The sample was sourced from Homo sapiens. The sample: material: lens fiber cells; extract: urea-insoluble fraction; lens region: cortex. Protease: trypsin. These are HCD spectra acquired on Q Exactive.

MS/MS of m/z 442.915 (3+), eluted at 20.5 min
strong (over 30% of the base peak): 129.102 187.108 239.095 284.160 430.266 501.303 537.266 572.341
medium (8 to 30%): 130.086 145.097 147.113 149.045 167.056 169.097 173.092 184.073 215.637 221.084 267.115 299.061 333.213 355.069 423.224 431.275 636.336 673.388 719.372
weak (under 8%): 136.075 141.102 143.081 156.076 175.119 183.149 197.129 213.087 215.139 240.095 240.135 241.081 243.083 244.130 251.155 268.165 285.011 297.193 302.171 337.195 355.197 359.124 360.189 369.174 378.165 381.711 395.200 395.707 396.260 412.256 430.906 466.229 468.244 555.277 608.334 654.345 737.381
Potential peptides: {"EEKPAVTAAPK(+58.01)K": "75%", "another sequence or form": "25%"}
Neutral mass: 1325.723 Da
Fragment matches: {"y3": 430.266, "b5-H2O": 537.266, "y1-H2O": 129.102, "y4": 501.303, "y5": 572.341, "b6-H2O": 636.336, "y6": 673.388, "y2": 333.213, "y1": 147.113, "y3^2": 215.637, "y1-NH3": 130.086, "PAV internal": 268.165, "b3-H2O": 369.174, "b6": 654.345, "y4^2": 251.155, "b7-H2O": 737.381, "EKP internal": 355.197, "y3-H2O": 412.256, "y6^2": 337.195, "b5": 555.277, "b2-H2O": 241.081, "TAA internal": 244.130, "KPA internal": 297.193, "KPAV internal": 396.260, "b4-H2O": 466.229, "AAP internal": 240.135}